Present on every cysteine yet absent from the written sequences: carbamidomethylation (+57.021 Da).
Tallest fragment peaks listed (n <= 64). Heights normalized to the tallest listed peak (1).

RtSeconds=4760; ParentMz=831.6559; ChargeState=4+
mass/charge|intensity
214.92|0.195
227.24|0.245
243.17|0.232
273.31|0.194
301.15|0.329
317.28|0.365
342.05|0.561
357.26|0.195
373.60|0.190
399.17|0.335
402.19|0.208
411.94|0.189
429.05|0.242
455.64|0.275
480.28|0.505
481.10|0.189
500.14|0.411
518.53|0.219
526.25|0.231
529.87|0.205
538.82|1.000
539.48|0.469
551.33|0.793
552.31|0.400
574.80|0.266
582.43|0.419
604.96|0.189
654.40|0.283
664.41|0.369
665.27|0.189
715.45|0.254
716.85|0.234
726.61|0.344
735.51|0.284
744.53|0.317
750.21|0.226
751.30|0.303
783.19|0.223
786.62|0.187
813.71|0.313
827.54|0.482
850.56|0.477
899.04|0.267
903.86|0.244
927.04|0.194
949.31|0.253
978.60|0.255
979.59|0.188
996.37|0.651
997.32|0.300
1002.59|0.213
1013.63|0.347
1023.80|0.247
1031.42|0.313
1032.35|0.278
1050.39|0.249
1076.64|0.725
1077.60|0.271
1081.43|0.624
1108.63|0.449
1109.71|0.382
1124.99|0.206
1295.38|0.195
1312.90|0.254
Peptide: EGQDLDKDKLTMTLETN(deam)GAVSPEDALAYAAR (strong)
Mods: deamidation on N17 | Chemical formula: C140H227N37O54S | Monoisotopic mass: 3322.5875 Da | Precursor mass error: +2.1 ppm | Bonds covered: 10 of 30 | Protein match: DNA-directed RNA polymerase subunit alpha (rpoA, A0AAX3WPF1) | Position in protein: 198-228 | Organism: Methylorubrum extorquens | Neutral mass: 3322.594 Da
Peak assignments:
m/z 317.28: y3
m/z 402.19: a4
m/z 480.28: y4
m/z 481.10: y4 13C
m/z 526.25: b5-NH3
m/z 538.82: y10++
m/z 551.33: y5
m/z 582.43: y11++
m/z 664.41: y6
m/z 665.27: y6 13C
m/z 735.51: y7
m/z 750.21: b21+++
m/z 827.54: precursor-H2O++++
m/z 850.56: y8
m/z 996.37: b18++
m/z 1031.42: b19++
m/z 1076.64: y10
m/z 1077.60: y10 13C
m/z 1081.43: b20++
m/z 1124.99: b21++
m/z 1295.38: b24++

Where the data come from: Species sampled: Methylorubrum extorquens PA1. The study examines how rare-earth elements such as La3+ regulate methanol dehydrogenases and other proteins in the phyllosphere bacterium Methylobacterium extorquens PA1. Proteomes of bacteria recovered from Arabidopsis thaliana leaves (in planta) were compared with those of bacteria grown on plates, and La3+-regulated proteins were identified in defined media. Sample details: strain: PA1; material: bacterial cells. The sample was digested using trypsin. Instrument = Orbitrap Fusion; fragmentation = HCD. The fragment scans are low resolution (about ±0.5 m/z).